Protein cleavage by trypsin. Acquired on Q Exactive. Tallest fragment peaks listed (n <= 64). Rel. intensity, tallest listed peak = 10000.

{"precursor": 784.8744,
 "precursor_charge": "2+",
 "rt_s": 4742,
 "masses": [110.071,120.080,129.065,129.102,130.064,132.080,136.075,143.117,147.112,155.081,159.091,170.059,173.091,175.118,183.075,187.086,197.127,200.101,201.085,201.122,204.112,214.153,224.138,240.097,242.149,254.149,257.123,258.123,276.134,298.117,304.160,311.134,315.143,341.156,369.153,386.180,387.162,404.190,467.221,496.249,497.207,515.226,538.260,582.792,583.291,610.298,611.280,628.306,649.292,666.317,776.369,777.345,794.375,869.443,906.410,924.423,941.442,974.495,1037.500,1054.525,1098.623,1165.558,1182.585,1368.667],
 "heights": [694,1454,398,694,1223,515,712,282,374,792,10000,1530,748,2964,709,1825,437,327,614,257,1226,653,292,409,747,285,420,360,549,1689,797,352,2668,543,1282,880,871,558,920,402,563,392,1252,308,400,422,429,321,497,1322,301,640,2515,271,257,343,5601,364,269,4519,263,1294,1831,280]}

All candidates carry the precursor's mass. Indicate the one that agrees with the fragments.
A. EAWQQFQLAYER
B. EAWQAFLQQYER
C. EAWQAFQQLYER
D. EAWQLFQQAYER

Answer: D
Series b and y, matched ions: 10 for A, 9 for B, 9 for C and 14 for D.

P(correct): 99%
Assigned peaks:
175.118: y1
304.160: y2
467.221: y3
538.260: y4
666.317: y5
794.375: y6
941.442: y7
1054.525: y8
1182.585: y9
1368.667: y10
201.085: b2
387.162: b3
515.226: b4
628.306: b5
649.292: y5-NH3
777.345: y6-NH3
924.423: y7-NH3
1037.500: y8-NH3
1165.558: y9-NH3
582.792: y9-H2O++
183.075: b2-H2O
369.153: b3-H2O
497.207: b4-H2O
610.298: b5-H2O
611.280: b5-NH3
173.091: a2
776.369: parent-NH3++
200.101: internal-QA
214.153: internal-QL-CO
242.149: internal-QL
257.123: internal-QQ
258.123: internal-AW
276.134: internal-FQ
315.143: internal-WQ
386.180: internal-AWQ
404.190: internal-FQQ
120.080: F immonium
136.075: Y immonium
159.091: W immonium
583.291: y9-H2O++ M+1